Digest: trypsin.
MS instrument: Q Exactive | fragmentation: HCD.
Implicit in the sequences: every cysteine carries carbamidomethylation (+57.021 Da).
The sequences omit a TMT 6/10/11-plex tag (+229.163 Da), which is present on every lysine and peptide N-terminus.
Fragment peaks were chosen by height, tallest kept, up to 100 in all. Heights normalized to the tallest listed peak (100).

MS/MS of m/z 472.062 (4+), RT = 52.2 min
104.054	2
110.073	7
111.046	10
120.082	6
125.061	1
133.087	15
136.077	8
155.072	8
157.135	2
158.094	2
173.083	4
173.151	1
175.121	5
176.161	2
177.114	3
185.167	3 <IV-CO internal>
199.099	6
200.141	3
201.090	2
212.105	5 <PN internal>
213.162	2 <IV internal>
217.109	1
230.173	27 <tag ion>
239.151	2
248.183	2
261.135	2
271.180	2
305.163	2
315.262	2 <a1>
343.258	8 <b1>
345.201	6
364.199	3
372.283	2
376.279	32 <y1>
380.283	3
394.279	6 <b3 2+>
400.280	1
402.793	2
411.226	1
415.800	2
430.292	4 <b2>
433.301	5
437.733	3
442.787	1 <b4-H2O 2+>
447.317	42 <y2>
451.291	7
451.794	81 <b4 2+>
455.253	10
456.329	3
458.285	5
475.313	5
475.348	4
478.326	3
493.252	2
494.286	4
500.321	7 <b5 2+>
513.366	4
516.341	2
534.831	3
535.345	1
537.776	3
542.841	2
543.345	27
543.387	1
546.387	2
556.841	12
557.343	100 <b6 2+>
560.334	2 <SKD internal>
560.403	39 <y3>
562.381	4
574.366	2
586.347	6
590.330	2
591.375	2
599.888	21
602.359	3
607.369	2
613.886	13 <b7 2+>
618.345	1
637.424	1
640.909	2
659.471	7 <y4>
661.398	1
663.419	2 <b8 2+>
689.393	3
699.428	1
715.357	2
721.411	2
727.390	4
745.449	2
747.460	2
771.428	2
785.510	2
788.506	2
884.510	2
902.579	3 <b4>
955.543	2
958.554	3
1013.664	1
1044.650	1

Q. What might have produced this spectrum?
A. LSKDPNIVIAK
Estimated probability: 99%

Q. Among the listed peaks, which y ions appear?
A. y1, y2, y3 and y4.

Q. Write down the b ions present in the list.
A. b1, b2, b3, b4, b5, b6, b7 and b8.

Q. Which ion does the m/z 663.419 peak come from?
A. It is b8 2+ at m/z 663.419: the first 8 residues (LSKDPNIV), charge 2+.

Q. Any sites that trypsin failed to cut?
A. Yes: after K3 (1 in all).